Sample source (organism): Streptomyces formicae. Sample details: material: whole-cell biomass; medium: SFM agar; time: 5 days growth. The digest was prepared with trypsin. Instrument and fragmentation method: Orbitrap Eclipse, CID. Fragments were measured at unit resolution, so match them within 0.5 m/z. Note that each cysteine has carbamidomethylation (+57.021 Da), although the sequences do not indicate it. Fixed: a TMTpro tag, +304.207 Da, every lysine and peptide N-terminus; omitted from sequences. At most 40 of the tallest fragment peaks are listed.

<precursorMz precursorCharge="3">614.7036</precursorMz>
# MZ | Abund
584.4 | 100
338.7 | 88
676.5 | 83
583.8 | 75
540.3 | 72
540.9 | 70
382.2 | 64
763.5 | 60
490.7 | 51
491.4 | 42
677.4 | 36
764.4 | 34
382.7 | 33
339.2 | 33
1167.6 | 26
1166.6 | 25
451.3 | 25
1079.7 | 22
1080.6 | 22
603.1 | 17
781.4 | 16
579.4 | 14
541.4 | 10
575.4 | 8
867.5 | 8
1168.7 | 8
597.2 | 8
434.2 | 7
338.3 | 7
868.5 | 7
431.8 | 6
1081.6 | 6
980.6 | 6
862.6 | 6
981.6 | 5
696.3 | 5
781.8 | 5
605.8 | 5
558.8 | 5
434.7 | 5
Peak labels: y1 451.3 | y2 579.4 | y3 676.5 | y3++ 338.7 | y4 763.5 | y4++ 382.2 | y5 862.6 | y5++ 431.8 | b5 867.5 | b5++ 434.7 | b6 980.6 | b6++ 490.7 | b7 1079.7 | b7++ 540.3 | b8 1166.6 | b8++ 583.8 | b10++ 696.3 | y3 iso1 677.4 | y4 iso1 764.4
Candidate: ATYLNLVSPQK
Probability: 99%
Alternative assignments: none
Mods: only the fixed ones | Molecular formula: C72[13C]14H142N16[15N]4O23 | Calculated mass: 1841.0908 Da | Mass error: -1.0 ppm | Backbone bonds with an ion: 6 of 10 | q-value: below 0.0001 | From protein: DUF8094 domain-containing protein (KY5_2277, A0A291Q727) | Location: 152-162 | Species: Streptomyces formicae | Observed mass: 1841.089 Da | Order not shown by the fragments: A1-N5